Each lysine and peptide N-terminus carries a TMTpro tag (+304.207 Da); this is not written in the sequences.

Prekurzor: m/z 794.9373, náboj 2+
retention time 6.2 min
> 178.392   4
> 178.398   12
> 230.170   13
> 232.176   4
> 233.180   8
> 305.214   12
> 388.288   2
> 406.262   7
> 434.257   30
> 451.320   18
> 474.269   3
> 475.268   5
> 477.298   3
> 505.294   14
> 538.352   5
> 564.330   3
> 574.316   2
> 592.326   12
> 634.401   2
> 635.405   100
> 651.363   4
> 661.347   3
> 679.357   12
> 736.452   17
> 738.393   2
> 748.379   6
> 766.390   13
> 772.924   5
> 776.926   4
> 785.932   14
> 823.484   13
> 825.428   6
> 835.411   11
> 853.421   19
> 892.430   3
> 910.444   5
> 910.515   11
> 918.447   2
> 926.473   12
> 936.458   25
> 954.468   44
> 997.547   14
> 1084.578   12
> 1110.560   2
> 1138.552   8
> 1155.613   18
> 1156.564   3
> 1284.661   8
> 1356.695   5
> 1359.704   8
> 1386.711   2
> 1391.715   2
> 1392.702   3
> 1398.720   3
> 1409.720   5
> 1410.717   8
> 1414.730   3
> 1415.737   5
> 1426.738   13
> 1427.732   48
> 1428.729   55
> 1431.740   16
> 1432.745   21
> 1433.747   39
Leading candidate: EASSSSTPSK, secure
Mods: only the fixed ones; Chemical formula: C54[13C]14H115N13[15N]4O25; Monoisotopic mass: 1587.8601 Da; Mass error: -0.0 ppm; Intensity explained: 60%; Bonds covered: 9 of 9; Protein: Protein PAL1 (PAL1, Q05518); Residues: 212-221; Species: Saccharomyces cerevisiae; Measured neutral mass: 1587.860 Da; Residues the ladder does not order: none
Explained peaks:
  305.214 whole tag
  406.262 a1+
  434.257 b1+
  451.320 y1+
  477.298 a2+
  505.294 b2+
  538.352 y2+
  564.330 a3+
  574.316 b3-H2O+
  592.326 b3+
  635.405 y3+
  651.363 a4+
  661.347 b4-H2O+
  679.357 b4+
  736.452 y4+
  738.393 a5+
  748.379 b5-H2O+
  766.390 b5+
  785.932 precursor-H2O++
  823.484 y5+
  825.428 a6+
  835.411 b6-H2O+
  853.421 b6+
  910.515 y6+
  926.473 a7+
  936.458 b7-H2O+
  954.468 b7+
  997.547 y7+
  1084.578 y8+
  1110.560 a9+
  1138.552 b9+
  1155.613 y9+

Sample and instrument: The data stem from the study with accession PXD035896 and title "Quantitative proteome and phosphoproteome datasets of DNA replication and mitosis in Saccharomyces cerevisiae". Derived from Saccharomyces cerevisiae. Conditions of this sample: strain: W303; material: cells; genotype: wild type; medium: YEPD (yeast extract, peptone, glucose); method: TMT isobaric labelling. Protein cleavage by trypsin. How were the ions fragmented? By HCD.